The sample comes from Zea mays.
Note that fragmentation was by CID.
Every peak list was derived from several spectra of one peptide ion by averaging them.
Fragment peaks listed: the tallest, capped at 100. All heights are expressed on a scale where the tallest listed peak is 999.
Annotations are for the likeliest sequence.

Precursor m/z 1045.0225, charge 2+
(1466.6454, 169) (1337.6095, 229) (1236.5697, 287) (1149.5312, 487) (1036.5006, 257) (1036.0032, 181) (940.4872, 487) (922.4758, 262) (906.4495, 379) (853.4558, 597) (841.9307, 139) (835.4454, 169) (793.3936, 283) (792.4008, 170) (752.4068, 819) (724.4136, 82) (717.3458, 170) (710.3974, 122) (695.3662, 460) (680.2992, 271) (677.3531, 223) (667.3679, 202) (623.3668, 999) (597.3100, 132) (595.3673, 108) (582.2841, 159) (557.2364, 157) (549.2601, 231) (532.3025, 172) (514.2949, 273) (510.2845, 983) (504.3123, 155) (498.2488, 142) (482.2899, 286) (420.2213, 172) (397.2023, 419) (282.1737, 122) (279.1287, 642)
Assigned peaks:
420.2213 → y3 +C(cam)LK
549.2601 → y4 +E
680.2992 → y5 +M
793.3936 → y6 +L
1149.5312 → y9 +PQM
1236.5697 → y10 +S
1337.6095 → y11 +T
1466.6454 → y12 +E
282.1737 → b3 +PLA
397.2023 → b4 +D
510.2845 → b5 +I
623.3668 → b6 +I
752.4068 → b7 +E
853.4558 → b8 +T
940.4872 → b9 +S
835.4454 → b8-H2O
922.4758 → b9-H2O
482.2899 → a5
595.3673 → a6
724.4136 → a7
1036.0032 → p-H2O(2+)
1036.5006 → p-NH3(2+)
First choice: PLADIIETSPQMLMEC(cam)LK (0.99)
Modified residues: carbamidomethylation on C16
Molecular formula: C90H153N21O29S3
Backbone bonds with an ion: 11 of 17